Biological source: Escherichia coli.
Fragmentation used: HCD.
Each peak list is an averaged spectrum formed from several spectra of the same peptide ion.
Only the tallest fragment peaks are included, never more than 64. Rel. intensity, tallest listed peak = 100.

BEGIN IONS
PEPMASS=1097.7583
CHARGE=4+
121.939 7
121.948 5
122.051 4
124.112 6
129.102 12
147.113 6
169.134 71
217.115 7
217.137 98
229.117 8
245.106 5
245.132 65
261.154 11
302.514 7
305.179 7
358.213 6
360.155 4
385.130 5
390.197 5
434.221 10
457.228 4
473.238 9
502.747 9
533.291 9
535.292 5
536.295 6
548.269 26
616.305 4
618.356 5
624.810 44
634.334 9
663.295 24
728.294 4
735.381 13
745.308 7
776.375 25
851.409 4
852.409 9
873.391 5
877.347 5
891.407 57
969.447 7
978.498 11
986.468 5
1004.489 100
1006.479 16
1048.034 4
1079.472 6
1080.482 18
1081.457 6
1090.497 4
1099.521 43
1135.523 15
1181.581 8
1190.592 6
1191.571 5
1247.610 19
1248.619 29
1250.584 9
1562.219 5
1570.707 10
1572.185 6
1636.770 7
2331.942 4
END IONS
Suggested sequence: AVM(ox)ALC(cam)STPVMAAEQGGFSGPSATQSQAGGFQGPN(deam)GSVTTVESAK
Confidence: 0.55
Alternatives: AVMALC(cam)STPVM(ox)AAEQGGFSGPSATQSQAGGFQGPN(deam)GSVTTVESAK (0.35)
Peak assignments for the leading candidate:
y1-H2O+	129.102
y1+	147.113
y3+	305.179
y4+	434.221
y5+	533.291
y6+	634.334
y7+	735.381
y10+	978.498
y12+	1190.592
y13+	1247.610
y33-NH3++	1562.219
y33++	1570.707
y17+	1636.770